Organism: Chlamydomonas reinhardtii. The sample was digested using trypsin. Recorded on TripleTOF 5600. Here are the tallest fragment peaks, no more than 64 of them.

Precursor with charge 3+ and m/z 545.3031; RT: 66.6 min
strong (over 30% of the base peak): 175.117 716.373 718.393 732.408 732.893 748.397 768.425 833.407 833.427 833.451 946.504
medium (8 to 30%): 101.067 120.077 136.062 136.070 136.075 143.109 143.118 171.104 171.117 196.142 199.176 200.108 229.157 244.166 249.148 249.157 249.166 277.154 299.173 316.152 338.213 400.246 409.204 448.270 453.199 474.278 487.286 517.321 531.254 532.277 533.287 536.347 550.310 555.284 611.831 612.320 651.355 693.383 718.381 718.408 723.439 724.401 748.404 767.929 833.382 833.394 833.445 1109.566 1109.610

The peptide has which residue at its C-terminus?
Arginine (R).

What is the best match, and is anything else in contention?
VAQLLYLDSVDNKR (confidence 99%)

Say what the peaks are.
136.075 is immonium Y, 143.118 is a_2, 171.117 is b_2, 175.117 is y_1, 299.173 is b_3, 316.152 is int. LDS, 532.277 is y_4, 555.284 is y_9++, 611.831 is y_10++, 718.381 is y_6, 732.408 is y_12++, 767.929 is y_13++, 833.407 is y_7, 946.504 is y_8, 1109.566 is y_9

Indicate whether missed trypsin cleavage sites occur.
The chain stayed uncut after K13, which makes 1.

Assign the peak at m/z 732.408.
The ion at m/z 732.408 is y_12++, corresponding to the last 12 residues (QLLYLDSVDNKR), charge 2+.

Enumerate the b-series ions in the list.
b2 and b3.

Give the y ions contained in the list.
y1, y4, y6, y7, y8, y9, y10, y12 and y13.